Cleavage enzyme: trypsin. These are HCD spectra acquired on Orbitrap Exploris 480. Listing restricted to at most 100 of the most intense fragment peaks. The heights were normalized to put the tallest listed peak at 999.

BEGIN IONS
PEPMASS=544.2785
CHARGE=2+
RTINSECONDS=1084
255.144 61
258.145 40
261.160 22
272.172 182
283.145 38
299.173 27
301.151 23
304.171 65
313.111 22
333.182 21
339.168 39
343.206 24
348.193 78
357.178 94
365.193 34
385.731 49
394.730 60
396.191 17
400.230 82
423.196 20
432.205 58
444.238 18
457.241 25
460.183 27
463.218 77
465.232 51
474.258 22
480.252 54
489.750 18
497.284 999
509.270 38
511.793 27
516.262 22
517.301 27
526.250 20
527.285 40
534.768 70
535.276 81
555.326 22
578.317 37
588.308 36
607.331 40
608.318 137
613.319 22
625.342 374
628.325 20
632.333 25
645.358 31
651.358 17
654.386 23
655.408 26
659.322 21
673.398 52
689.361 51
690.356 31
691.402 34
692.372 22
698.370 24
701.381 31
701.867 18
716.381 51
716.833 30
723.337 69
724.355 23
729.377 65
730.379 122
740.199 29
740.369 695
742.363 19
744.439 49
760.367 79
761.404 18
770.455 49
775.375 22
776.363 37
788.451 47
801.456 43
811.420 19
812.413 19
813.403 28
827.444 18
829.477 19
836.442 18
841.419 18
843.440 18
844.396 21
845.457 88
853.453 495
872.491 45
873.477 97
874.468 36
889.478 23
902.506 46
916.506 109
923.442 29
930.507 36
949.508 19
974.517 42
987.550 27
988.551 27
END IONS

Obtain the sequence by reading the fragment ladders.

With m/z 544.2785 and charge 2+, the precursor has a neutral mass of 1086.542 Da.

The y series goes from the C-terminus, and its starting value is water plus a proton (19.018):
y2 272.172: +253.154 = a gap that could be P + R
y3 343.206: +71.034 = A
y4 400.230: +57.024 = G
y5 497.284: +97.054 = P
y6 625.342: +128.058 = Q
y7 740.369: +115.027 = D
y8 853.453: +113.084 = L/I
Last y ion to MH+: 234.10 = a gap that could be A + Y, or F + S, or H + P

b series, read from the N-terminus, starting from a proton (1.007):
b? 348.193: +347.186 = a gap of unknown composition
b? 463.218: +115.025 = D

Partial sequence: {234.10}LDQPGA{253.154}. Any L could be I.

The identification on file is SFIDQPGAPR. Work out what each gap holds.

- SF: calculated 234.100, observed 234.10
- PR: calculated 253.154, observed 253.154
Its calculated mass is 1086.546 Da, and the precursor gives 1086.542.

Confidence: 98%
Fragment matches: 272.172 -> y2; 343.206 -> y3; 400.230 -> y4; 497.284 -> y5; 625.342 -> y6; 740.369 -> y7; 853.453 -> y8; 348.193 -> b3; 463.218 -> b4; 255.144 -> y2-NH3; 480.252 -> y5-NH3; 608.318 -> y6-NH3; 723.337 -> y7-NH3; 535.276 -> p-H2O(2+); 261.160 -> int. FI; 357.178 -> int. IDQ
Likely interfering peptide: VAAGPLLSSSGK [z=2] - 299.173 -> b4; 465.232 -> y5; 578.317 -> y6; 691.402 -> y7; 788.451 -> y8; 916.506 -> y10; 987.550 -> y11